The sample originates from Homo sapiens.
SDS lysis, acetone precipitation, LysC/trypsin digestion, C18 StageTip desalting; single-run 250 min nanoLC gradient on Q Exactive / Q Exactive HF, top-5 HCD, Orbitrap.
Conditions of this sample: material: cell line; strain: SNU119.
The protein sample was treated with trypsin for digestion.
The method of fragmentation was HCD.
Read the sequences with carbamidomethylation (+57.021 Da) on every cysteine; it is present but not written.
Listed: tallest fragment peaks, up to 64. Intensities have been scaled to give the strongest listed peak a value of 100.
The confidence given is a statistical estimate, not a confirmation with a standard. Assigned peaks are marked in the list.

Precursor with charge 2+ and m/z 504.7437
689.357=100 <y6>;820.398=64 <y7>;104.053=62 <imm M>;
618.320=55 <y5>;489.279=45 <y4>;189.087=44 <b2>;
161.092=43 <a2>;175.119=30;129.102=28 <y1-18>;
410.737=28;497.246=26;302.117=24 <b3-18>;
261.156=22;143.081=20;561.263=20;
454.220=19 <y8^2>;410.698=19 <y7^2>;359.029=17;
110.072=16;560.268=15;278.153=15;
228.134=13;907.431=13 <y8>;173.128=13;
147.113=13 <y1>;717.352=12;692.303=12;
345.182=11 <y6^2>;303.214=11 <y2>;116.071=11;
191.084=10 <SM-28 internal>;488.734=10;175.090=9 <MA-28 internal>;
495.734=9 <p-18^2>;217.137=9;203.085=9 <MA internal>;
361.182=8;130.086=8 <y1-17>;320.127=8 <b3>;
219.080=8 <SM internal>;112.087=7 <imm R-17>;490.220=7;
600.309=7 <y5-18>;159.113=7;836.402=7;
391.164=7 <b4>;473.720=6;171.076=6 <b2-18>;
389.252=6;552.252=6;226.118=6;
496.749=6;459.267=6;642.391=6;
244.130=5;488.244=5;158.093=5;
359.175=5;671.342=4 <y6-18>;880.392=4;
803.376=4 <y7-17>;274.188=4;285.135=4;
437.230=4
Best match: TSMAEGERK 0.99
PTMs: none
Calculated monoisotopic mass: 1007.4706 Da
Error: +2.2 ppm
Explained intensity: 62%
Cleavages seen: 7 of 8
Taxon: Homo sapiens
Precursor neutral mass: 1007.473 Da